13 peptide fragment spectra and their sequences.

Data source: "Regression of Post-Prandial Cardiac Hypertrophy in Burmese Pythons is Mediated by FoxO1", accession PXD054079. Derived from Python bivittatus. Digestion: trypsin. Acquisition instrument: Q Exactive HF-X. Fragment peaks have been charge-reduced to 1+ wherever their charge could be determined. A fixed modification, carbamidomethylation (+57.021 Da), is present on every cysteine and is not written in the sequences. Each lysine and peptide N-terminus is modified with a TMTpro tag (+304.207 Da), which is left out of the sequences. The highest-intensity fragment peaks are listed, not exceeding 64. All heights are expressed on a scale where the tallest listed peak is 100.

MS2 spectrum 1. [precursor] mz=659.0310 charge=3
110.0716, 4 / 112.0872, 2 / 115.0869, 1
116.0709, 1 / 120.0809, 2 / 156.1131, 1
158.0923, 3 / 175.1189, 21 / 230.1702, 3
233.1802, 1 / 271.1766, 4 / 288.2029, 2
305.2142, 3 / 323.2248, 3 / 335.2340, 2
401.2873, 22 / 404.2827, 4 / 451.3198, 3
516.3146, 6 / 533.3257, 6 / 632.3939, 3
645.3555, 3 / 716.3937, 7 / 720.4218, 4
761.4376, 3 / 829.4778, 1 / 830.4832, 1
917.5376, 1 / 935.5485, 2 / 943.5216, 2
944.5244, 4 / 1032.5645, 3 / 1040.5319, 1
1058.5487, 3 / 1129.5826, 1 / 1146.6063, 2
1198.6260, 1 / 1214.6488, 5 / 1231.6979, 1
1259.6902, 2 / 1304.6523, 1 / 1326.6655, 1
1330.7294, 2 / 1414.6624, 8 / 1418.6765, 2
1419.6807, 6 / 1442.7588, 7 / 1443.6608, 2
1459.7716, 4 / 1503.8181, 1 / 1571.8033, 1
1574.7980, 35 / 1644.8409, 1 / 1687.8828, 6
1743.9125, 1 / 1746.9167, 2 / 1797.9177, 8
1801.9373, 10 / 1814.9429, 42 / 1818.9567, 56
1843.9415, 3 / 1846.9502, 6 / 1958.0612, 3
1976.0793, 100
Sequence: VEVERDNLAEDILR
Posterior probability: 0.99
Competing matches: none found
Cleavages seen: 13 of 13 | Precursor neutral mass: 1974.071 Da | Order not fixed by the main ion series: none
Ion assignments: 1574.7980 is b11; 401.2873 is y3; 175.1189 is y1; 716.3937 is y6; 1442.7588 is y12; 1687.8828 is b12; 533.3257 is b2; 516.3146 is y4; 1214.6488 is y10; 404.2827 is b1; 1459.7716 is b10; 271.1766 is y2-NH3; 632.3939 is b3; 1058.5487 is y9; 1032.5645 is b6; 645.3555 is y5; 158.0923 is y1-NH3; 761.4376 is b4; 305.2142 is cleaved tag; 943.5216 is y8; 1330.7294 is b9; 1146.6063 is b7; 288.2029 is y2; 1259.6902 is b8; 112.0872 is imm R-NH3; 1129.5826 is b7-NH3; 1571.8033 is y13; 1231.6979 is a8; 1326.6655 is y11-NH3; 1040.5319 is y9-H2O; 917.5376 is b5; 830.4832 is y7 iso1; 829.4778 is y7

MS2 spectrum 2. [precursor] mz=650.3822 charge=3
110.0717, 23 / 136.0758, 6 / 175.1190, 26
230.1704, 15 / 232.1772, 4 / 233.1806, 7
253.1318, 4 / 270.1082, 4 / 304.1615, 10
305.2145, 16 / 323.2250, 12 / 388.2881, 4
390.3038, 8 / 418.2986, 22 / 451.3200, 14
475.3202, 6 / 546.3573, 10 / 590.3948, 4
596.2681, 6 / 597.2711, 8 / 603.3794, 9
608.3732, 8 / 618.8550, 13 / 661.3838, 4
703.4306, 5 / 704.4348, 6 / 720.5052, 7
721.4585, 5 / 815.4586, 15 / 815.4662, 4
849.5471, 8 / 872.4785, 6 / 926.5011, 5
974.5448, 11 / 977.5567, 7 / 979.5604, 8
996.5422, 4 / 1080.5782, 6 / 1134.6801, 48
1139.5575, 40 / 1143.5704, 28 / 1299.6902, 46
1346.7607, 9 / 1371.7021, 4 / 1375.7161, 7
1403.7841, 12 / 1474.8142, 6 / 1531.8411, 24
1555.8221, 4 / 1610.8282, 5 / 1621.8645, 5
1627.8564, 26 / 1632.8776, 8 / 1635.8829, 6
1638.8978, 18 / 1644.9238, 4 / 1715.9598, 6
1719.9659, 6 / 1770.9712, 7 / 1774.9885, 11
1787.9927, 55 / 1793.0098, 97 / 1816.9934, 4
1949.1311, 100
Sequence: LGAGPDGVEEIKR
Posterior probability: 0.99
Competing matches: none found
Cleavages seen: 9 of 12 | Precursor neutral mass: 1948.125 Da | Order not fixed by the main ion series: P5-D6, V8-E9, I11-K12
Ion assignments: 1949.1311 is prec; 1134.6801 is y7; 175.1190 is y1; 1531.8411 is y12; 418.2986 is b1; 305.2145 is cleaved tag; 815.4586 is b6; 1403.7841 is y10; 546.3573 is b3; 603.3794 is b4; 1346.7607 is y9; 390.3038 is a1; 849.5471 is y4; 720.5052 is y3; 475.3202 is b2; 1474.8142 is y11; 872.4785 is b7; 270.1082 is int GPD; 590.3948 is y2-NH3

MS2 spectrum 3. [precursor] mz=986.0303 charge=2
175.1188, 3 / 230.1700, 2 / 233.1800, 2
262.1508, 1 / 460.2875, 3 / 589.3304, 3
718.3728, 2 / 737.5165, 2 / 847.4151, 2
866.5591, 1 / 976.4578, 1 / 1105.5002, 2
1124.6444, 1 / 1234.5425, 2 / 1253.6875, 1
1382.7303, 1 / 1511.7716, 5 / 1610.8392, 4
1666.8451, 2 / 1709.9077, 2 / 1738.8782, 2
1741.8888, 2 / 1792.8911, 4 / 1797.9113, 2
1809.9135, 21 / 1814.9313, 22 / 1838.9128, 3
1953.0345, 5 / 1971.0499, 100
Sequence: KEEEEEEVVSR
Posterior probability: 0.99
Competing matches: none found
Cleavages seen: 10 of 10 | Precursor neutral mass: 1970.046 Da | Order not fixed by the main ion series: none
Ion assignments: 1971.0499 is prec; 1511.7716 is b7; 1610.8392 is b8; 175.1188 is y1; 460.2875 is y4; 589.3304 is y5; 1709.9077 is b9; 718.3728 is y6; 847.4151 is y7; 1105.5002 is y9; 737.5165 is b1; 1234.5425 is y10; 1382.7303 is b6; 976.4578 is y8; 1253.6875 is b5; 262.1508 is y2; 1124.6444 is b4; 866.5591 is b2

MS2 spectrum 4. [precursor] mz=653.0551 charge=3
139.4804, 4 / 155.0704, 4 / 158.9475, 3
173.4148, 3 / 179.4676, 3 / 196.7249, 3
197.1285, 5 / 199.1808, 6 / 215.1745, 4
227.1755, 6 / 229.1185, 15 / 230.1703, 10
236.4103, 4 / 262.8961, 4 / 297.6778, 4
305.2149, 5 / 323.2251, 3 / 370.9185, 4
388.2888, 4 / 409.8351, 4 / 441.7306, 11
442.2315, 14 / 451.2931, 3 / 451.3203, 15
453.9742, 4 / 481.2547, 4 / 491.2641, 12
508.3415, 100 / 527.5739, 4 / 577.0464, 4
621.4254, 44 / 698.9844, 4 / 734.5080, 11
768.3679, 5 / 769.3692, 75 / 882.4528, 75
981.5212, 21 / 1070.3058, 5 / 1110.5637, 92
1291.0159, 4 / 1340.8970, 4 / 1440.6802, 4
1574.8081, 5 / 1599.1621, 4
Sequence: GYEDIVEILLGK
Posterior probability: 0.99
Competing matches: none found
Cleavages seen: 8 of 11 | Precursor neutral mass: 1956.143 Da | Order not fixed by the main ion series: G1-D4
Ion assignments: 508.3415 is y2; 1110.5637 is b7; 769.3692 is b4; 882.4528 is b5; 621.4254 is y3; 981.5212 is b6; 229.1185 is int DI; 451.3203 is y1; 734.5080 is y4; 199.1808 is int IL-CO; 227.1755 is int IL; 305.2149 is cleaved tag

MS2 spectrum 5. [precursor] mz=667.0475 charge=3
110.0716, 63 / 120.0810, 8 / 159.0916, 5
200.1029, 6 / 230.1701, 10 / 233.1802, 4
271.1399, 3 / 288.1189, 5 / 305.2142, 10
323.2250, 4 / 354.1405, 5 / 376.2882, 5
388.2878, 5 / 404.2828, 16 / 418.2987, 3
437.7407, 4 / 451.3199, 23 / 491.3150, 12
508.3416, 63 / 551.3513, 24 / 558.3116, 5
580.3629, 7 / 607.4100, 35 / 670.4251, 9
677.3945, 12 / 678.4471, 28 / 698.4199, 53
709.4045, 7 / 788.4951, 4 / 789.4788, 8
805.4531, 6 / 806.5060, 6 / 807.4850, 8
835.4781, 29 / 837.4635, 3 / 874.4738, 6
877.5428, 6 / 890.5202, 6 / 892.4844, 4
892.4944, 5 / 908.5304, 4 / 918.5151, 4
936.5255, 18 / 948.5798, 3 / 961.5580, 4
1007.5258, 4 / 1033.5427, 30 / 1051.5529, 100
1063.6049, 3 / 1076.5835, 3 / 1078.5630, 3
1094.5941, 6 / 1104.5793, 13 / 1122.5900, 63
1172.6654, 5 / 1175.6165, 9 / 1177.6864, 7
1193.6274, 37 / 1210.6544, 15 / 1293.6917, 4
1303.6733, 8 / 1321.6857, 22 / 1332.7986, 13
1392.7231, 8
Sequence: VFFHTDAAQAVGK
Posterior probability: 0.99
Competing matches: none found
Cleavages seen: 12 of 12 | Precursor neutral mass: 1998.121 Da | Order not fixed by the main ion series: none
Ion assignments: 1051.5529 is b6; 508.3416 is y2; 1122.5900 is b7; 110.0716 is imm H; 698.4199 is b3; 1193.6274 is b8; 607.4100 is y3; 1033.5427 is b6-H2O; 835.4781 is b4; 678.4471 is y4; 551.3513 is b2; 451.3199 is y1; 1321.6857 is b9; 936.5255 is b5; 404.2828 is b1; 1104.5793 is b7-H2O; 491.3150 is y2-NH3; 305.2142 is cleaved tag; 670.4251 is a3; 1175.6165 is b8-H2O; 807.4850 is a4; 120.0810 is imm F; 1303.6733 is b9-H2O; 1392.7231 is b10; 789.4788 is y5-NH3; 806.5060 is y5; 1094.5941 is a7; 200.1029 is int AQ; 877.5428 is y6; 288.1189 is int TDA; 376.2882 is a1; 354.1405 is int HTD; 918.5151 is b5-H2O; 1293.6917 is a9; 908.5304 is a5; 271.1399 is int AAQ; 1063.6049 is y8; 948.5798 is y7

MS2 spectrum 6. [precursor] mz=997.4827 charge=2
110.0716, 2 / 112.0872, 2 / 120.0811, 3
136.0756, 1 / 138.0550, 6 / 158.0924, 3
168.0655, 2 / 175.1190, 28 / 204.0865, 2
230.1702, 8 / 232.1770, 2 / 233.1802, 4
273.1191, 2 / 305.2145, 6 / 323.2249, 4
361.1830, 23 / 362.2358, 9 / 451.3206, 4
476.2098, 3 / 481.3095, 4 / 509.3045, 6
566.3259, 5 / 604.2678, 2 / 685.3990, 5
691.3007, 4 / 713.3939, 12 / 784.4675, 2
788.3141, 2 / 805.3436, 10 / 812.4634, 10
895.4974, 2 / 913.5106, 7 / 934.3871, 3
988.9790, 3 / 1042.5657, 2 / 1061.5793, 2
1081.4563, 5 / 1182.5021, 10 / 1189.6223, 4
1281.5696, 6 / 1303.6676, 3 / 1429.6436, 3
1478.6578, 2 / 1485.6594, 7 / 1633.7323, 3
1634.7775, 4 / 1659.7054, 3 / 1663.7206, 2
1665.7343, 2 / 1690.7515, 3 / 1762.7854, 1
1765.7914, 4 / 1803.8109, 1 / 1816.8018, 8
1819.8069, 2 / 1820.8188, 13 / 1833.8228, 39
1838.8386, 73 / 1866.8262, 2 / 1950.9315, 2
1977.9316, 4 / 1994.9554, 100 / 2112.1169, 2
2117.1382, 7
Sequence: GFGFVTFENSQDADR
Posterior probability: 0.99
Competing matches: none found
Cleavages seen: 13 of 14 | Precursor neutral mass: 1992.951 Da | Order not fixed by the main ion series: A13-D14
Ion assignments: 175.1190 is y1; 361.1830 is y3; 713.3939 is b4; 1182.5021 is y10; 812.4634 is b5; 805.3436 is y7; 362.2358 is b1; 913.5106 is b6; 1485.6594 is y13; 305.2145 is cleaved tag; 1281.5696 is y11; 509.3045 is b2; 685.3990 is a4; 566.3259 is b3; 1081.4563 is y9; 1189.6223 is b8; 481.3095 is a2; 691.3007 is y6; 476.2098 is y4; 158.0924 is y1-NH3; 934.3871 is y8; 120.0811 is imm F; 1303.6676 is b9; 784.4675 is a5; 895.4974 is b6-H2O; 788.3141 is y7-NH3; 1042.5657 is b7-H2O; 273.1191 is y2-NH3; 112.0872 is imm R-NH3; 604.2678 is y5

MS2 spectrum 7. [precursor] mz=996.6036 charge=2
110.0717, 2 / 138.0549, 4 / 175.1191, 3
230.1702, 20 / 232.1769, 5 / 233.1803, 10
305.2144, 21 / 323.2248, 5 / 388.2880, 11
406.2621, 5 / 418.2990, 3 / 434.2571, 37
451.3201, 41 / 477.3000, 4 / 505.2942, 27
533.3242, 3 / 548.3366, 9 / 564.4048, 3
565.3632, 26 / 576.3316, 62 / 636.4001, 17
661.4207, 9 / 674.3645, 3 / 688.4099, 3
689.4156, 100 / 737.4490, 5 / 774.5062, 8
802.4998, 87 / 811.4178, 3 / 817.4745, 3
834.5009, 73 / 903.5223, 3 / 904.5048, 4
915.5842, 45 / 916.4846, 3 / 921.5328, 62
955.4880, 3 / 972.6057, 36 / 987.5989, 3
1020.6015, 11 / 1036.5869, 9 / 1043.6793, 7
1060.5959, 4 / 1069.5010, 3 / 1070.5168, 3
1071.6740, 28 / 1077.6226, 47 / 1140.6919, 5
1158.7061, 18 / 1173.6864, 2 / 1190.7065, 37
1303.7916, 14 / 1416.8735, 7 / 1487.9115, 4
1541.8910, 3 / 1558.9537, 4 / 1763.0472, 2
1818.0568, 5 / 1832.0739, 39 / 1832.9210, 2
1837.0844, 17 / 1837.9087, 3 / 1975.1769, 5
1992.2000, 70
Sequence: EAALILGVSPTANK
Posterior probability: 0.99
Competing matches: none found
Cleavages seen: 13 of 13 | Precursor neutral mass: 1991.193 Da | Order not fixed by the main ion series: none
Ion assignments: 689.4156 is b4; 802.4998 is b5; 834.5009 is y5; 1992.2000 is prec; 921.5328 is y6; 576.3316 is b3; 1077.6226 is y8; 915.5842 is b6; 451.3201 is y1; 434.2571 is b1; 1190.7065 is y9; 972.6057 is b7; 1071.6740 is b8; 505.2942 is b2; 565.3632 is y2; 305.2144 is cleaved tag; 1158.7061 is b9; 636.4001 is y3; 1303.7916 is y10; 1020.6015 is y7; 661.4207 is a4; 548.3366 is a3; 774.5062 is a5; 1416.8735 is y11; 1043.6793 is a8; 737.4490 is y4; 406.2621 is a1; 1140.6919 is b9-H2O; 1060.5959 is y8-NH3; 477.3000 is a2; 904.5048 is y6-NH3; 1487.9115 is y12; 1558.9537 is y13; 817.4745 is y5-NH3; 1541.8910 is b13; 987.5989 is prec-H2O++; 903.5223 is y6-H2O; 1173.6864 is y9-NH3

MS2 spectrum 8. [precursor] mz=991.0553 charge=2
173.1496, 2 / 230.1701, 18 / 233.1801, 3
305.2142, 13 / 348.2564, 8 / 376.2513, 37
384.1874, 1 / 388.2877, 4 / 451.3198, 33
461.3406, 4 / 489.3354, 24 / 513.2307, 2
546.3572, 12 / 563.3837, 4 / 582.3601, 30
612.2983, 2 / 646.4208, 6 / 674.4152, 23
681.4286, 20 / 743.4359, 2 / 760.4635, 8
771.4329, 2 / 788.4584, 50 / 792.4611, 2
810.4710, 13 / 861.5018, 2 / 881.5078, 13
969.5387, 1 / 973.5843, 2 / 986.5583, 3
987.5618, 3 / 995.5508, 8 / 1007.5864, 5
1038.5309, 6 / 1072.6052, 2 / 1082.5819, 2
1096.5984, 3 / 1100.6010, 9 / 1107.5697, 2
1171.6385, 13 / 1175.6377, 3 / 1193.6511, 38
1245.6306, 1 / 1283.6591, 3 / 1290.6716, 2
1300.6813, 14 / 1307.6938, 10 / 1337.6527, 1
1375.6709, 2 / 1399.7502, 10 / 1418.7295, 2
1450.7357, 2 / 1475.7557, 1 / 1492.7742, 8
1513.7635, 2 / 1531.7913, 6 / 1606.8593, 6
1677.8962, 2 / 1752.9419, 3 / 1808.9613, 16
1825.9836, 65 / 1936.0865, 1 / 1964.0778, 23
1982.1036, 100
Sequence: ALGQNPTNAEVMK
Posterior probability: 0.99
Competing matches: none found
Cleavages seen: 12 of 12 | Precursor neutral mass: 1980.096 Da | Order not fixed by the main ion series: none
Ion assignments: 788.4584 is b5; 1193.6511 is y8; 376.2513 is b1; 451.3198 is y1; 582.3601 is y2; 489.3354 is b2; 674.4152 is b4; 681.4286 is y3; 1300.6813 is b10; 1171.6385 is b9; 810.4710 is y4; 305.2142 is cleaved tag; 881.5078 is y5; 546.3572 is b3; 1307.6938 is y9; 1399.7502 is b11; 1100.6010 is b8; 348.2564 is a1; 995.5508 is y6; 760.4635 is a5; 1492.7742 is y11; 646.4208 is a4; 461.3406 is a2; 1096.5984 is y7; 1175.6377 is y8-H2O; 1283.6591 is b10-NH3; 986.5583 is b7; 1290.6716 is y9-NH3; 612.2983 is int PTNAEV; 513.2307 is int PTNAE; 1082.5819 is b8-H2O; 1072.6052 is a8; 792.4611 is y4-H2O; 771.4329 is b5-NH3; 1513.7635 is b12-NH3; 1418.7295 is y10-NH3; 969.5387 is b7-NH3; 384.1874 is int PTNA; 1475.7557 is y11-NH3

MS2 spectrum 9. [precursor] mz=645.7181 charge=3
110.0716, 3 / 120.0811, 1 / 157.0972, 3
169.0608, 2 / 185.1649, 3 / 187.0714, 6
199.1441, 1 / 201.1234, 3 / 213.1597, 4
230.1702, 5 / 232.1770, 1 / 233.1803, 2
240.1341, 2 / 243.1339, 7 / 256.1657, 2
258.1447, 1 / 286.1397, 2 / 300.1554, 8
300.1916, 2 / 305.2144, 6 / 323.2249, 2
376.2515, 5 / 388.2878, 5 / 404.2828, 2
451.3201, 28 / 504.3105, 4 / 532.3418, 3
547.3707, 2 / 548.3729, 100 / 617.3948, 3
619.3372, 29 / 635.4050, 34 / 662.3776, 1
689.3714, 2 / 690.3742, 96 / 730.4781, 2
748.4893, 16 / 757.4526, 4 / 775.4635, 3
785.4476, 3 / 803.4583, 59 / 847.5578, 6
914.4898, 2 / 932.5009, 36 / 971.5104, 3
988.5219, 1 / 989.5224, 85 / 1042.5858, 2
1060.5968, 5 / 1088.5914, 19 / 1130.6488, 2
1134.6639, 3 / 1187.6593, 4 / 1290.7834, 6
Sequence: AQDALEGVVLSPK
Posterior probability: 0.99
Competing matches: none found
Cleavages seen: 12 of 12 | Precursor neutral mass: 1934.132 Da | Order not fixed by the main ion series: none
Ion assignments: 548.3729 is y2; 690.3742 is b4; 989.5224 is b7; 803.4583 is b5; 932.5009 is b6; 635.4050 is y3; 619.3372 is b3; 451.3201 is y1; 1088.5914 is b8; 748.4893 is y4; 300.1554 is int DAL; 243.1339 is int LE; 847.5578 is y5; 187.0714 is int DA; 305.2144 is cleaved tag; 376.2515 is b1; 1060.5968 is a8; 1187.6593 is b9; 213.1597 is int VL; 504.3105 is b2; 185.1649 is int VL-CO; 971.5104 is b7-H2O; 617.3948 is y3-H2O; 201.1234 is int LS; 157.0972 is int GV; 785.4476 is b5-H2O; 775.4635 is a5; 730.4781 is y4-H2O; 300.1916 is int VLS; 914.4898 is b6-H2O; 286.1397 is int EGV; 256.1657 is int GVV; 662.3776 is a4; 199.1441 is int VV

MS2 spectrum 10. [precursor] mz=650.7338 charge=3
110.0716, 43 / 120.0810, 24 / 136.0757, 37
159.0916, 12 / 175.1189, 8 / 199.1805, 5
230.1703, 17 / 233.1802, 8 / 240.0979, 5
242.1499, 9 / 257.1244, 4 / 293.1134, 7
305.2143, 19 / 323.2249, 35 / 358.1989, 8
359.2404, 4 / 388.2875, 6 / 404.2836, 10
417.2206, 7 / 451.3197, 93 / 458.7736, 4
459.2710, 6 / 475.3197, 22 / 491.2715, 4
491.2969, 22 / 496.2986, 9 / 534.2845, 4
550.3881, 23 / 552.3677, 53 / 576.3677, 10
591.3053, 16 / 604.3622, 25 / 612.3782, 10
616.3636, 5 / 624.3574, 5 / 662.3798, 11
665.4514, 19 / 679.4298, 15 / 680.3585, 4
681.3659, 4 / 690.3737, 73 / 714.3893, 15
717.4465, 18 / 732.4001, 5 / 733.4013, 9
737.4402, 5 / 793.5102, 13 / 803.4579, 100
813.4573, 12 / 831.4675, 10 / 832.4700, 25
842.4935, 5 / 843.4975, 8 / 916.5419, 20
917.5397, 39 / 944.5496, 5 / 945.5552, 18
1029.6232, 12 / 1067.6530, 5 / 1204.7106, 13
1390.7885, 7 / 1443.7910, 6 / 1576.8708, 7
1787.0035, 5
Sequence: NDGVLLLQQLTK
Posterior probability: 0.99
Competing matches: none found
Cleavages seen: 10 of 11 | Precursor neutral mass: 1949.180 Da | Order not fixed by the main ion series: N1-D2
Ion assignments: 803.4579 is b5; 451.3197 is y1; 690.3737 is b4; 552.3677 is y2; 916.5419 is b6; 665.4514 is y3; 305.2143 is cleaved tag; 591.3053 is b3; 793.5102 is y4; 1029.6232 is b7; 662.3798 is a4; 534.2845 is b2

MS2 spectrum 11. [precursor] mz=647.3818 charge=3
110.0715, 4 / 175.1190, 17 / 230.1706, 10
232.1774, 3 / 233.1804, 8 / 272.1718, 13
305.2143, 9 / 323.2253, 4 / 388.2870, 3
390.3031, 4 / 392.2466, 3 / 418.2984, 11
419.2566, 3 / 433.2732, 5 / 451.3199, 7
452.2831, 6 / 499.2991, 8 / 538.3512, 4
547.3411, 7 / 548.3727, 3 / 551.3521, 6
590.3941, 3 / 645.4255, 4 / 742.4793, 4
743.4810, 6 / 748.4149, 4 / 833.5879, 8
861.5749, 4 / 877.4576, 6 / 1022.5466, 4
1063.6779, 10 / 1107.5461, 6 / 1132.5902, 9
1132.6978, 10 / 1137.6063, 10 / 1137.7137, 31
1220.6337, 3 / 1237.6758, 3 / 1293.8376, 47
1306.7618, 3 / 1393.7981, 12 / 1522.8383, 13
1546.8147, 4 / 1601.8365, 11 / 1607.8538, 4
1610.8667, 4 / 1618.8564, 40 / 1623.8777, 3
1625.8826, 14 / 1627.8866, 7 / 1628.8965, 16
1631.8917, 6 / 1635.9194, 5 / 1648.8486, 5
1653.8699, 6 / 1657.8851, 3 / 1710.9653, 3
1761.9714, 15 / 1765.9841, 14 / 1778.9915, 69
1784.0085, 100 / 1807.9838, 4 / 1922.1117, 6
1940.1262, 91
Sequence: LESNETELLKR
Posterior probability: 0.99
Competing matches: none found
Cleavages seen: 8 of 10 | Precursor neutral mass: 1939.124 Da | Order not fixed by the main ion series: T6-E7, L9-K10
Ion assignments: 1940.1262 is prec; 175.1190 is y1; 1522.8383 is y10; 1393.7981 is y9; 418.2984 is b1; 1063.6779 is y6; 305.2143 is cleaved tag; 833.5879 is y4; 547.3411 is b2; 877.4576 is b5; 1107.5461 is b7; 390.3031 is a1; 748.4149 is b4; 1220.6337 is b8; 1306.7618 is y8; 590.3941 is y2-NH3

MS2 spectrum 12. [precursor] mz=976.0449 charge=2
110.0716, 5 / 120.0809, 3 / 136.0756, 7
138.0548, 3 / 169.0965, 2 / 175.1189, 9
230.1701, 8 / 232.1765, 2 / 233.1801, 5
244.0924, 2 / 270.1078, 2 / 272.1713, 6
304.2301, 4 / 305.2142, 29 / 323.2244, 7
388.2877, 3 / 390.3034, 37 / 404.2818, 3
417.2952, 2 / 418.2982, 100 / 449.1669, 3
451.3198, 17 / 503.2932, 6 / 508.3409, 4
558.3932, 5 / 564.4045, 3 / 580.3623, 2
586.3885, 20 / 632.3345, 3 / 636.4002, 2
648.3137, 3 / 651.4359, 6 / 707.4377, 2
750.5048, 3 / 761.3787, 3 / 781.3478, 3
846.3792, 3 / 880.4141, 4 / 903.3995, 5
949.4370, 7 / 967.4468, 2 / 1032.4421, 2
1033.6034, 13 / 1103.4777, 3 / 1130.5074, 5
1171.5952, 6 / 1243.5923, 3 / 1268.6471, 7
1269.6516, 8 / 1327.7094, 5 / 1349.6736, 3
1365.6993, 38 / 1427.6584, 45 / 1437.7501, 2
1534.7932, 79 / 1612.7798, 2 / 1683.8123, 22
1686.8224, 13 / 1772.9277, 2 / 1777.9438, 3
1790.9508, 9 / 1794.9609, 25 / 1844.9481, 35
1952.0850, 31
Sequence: LPAPPPLAEEEGLASR
Posterior probability: 0.99
Competing matches: none found
Cleavages seen: 8 of 15 | Precursor neutral mass: 1950.075 Da | Order not fixed by the main ion series: P2-A3, P6-E9, G12-S15
Ion assignments: 418.2982 is b1; 1365.6993 is y13; 390.3034 is a1; 305.2142 is cleaved tag; 586.3885 is b3; 175.1189 is y1; 1269.6516 is y12 iso1; 1268.6471 is y12; 503.2932 is y5; 1171.5952 is y11; 558.3932 is a3; 761.3787 is y7; 632.3345 is y6

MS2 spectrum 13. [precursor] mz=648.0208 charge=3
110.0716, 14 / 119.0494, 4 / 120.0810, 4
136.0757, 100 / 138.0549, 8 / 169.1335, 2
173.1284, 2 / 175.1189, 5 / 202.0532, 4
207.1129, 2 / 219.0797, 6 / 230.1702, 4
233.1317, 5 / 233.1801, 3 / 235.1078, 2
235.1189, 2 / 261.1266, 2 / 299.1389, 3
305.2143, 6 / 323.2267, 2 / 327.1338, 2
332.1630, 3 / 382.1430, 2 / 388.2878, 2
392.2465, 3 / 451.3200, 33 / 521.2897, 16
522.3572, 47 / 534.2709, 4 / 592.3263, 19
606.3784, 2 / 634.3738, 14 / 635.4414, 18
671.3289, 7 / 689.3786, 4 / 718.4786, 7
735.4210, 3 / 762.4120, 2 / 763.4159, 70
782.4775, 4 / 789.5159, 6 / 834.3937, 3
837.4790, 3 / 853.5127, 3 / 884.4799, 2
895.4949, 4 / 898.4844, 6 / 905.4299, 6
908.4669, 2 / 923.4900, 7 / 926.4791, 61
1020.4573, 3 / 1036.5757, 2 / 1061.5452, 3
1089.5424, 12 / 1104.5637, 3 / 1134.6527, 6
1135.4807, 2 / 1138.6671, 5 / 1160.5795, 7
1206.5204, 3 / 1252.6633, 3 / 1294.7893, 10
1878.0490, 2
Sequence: SEIEYYAM[Oxidation]LAK
Posterior probability: 0.99
Competing matches: none found
Cleavages seen: 10 of 10 | Precursor neutral mass: 1941.041 Da | Order not fixed by the main ion series: none
Ion assignments: 136.0757 is imm Y; 763.4159 is b4; 926.4791 is b5; 522.3572 is y2; 451.3200 is y1; 635.4414 is y3; 521.2897 is b2; 634.3738 is b3; 1089.5424 is b6; 1160.5795 is b7; 718.4786 is y4-CH4SO; 305.2143 is cleaved tag; 898.4844 is a5; 219.0797 is int AM[Oxidation]; 789.5159 is y5-CH4SO; 233.1317 is int M[Oxidation]L-CO; 782.4775 is y4; 735.4210 is a4; 299.1389 is int YY-CO; 853.5127 is y5; 392.2465 is b1; 1061.5452 is a6; 332.1630 is int AM[Oxidation]L; 261.1266 is int M[Oxidation]L; 235.1078 is int YA; 908.4669 is b5-H2O; 606.3784 is a3; 382.1430 is int YAM[Oxidation]; 327.1338 is int YY; 207.1129 is int YA-CO